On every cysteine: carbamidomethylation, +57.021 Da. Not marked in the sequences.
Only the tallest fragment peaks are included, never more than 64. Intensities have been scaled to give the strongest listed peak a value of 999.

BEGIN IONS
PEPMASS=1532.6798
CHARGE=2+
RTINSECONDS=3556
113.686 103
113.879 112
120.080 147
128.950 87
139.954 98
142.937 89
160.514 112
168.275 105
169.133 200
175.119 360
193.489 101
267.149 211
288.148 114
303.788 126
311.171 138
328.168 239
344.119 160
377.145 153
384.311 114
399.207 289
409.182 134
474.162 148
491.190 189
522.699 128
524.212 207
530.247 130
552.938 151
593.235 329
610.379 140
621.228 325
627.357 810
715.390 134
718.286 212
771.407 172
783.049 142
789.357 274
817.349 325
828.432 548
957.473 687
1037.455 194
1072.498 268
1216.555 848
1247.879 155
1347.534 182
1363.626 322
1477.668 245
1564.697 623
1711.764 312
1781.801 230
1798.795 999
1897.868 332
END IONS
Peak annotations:
| m/z | ion |
|---|---|
| 120.08 | imm(F) |
| 175.12 | y1 |
| 267.15 | a2 |
| 311.17 | internal NPV |
| 328.17 | internal PVM |
| 344.12 | internal NDN |
| 377.15 | internal FND |
| 399.21 | internal PVMA |
| 409.18 | b3 |
| 491.19 | internal FNDN |
| 524.21 | b4 |
| 530.25 | internal PVMAM |
| 621.23 | b5-NH3 |
| 627.36 | y5 |
| 718.29 | b6-NH3 |
| 771.41 | y7 |
| 817.35 | b7-NH3 |
| 828.43 | y8 |
| 957.47 | y9 |
| 1072.50 | y10 |
| 1216.56 | y12 |
| 1363.63 | y13 |
| 1477.67 | y14 |
| 1564.70 | y15 |
| 1711.76 | y16 |
| 1798.80 | y17 |
| 1897.87 | y18 |
Top hit: FFNDNPVMAMVSFSNFGSDEGGSPQQVR
Confidence: 99%
Modified residues: none | Calculated mass: 3063.3491 Da | Error: -1.3 ppm | Share of listed intensity explained: 72% | Bonds covered: 15 of 27 | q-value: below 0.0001 | Measured neutral mass: 3063.345 Da | Order not shown by the fragments: F1-N3, N5-M10, G17-S18, G22-S23, P24-V27

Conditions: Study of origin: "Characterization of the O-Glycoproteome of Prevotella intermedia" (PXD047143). The material is from Prevotella intermedia ATCC 25611 = DSM 20706. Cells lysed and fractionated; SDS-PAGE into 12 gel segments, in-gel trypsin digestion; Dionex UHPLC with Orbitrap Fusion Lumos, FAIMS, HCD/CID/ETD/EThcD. Conditions of this sample: strain: ATCC 25611. The sample was digested using trypsin. The instrument was Orbitrap Fusion Lumos.